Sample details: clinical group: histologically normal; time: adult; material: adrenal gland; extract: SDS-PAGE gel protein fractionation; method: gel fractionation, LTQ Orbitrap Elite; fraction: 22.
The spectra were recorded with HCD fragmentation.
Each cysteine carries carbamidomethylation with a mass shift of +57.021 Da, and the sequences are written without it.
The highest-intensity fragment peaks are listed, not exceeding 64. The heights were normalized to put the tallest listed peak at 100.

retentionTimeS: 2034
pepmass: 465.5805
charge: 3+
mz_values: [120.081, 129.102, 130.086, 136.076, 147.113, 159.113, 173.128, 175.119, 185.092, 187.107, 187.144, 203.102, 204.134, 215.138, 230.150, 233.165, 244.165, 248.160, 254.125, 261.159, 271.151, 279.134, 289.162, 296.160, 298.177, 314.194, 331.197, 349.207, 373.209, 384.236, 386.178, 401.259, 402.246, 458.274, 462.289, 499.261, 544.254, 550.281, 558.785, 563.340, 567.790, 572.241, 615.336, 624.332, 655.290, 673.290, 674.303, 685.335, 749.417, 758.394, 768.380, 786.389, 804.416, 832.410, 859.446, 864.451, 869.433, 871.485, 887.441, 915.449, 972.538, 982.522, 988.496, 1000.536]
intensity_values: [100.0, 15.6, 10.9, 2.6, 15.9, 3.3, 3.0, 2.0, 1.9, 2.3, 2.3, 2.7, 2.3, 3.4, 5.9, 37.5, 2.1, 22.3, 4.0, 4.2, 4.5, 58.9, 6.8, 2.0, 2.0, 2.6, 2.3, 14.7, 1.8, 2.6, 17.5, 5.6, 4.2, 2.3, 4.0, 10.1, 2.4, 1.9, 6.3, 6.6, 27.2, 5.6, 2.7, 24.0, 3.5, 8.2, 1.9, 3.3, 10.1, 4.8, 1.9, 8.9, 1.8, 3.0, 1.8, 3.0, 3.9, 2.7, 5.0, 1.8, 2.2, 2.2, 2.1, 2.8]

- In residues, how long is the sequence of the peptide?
  The peptide is 12 residues long.

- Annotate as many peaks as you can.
  y(1) +K at 147.113, y(2) +T at 248.160, y(3) +T at 349.207, y(4) +L at 462.289, y(5) +T at 563.340, y(10)(2+) at 567.790, y(11)(2+) +I at 624.332, b(2) +FI at 261.159, y(1)-H2O at 129.102, y(1)-NH3 at 130.086, y(2)-H2O at 230.150, y(3)-H2O at 331.197, y(10)-H2O(2+) at 558.785, b(6)-H2O at 685.335, a(2) at 233.165, internal TT-H2O at 185.092, internal TL-CO at 187.144, internal TT at 203.102, internal TL at 215.138, internal NR at 271.151, internal INR at 384.236, internal NRD at 386.178, internal INRD at 499.261, imm F at 120.081

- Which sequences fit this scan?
  FINRDGETLTTK
Chance of being right: 0.99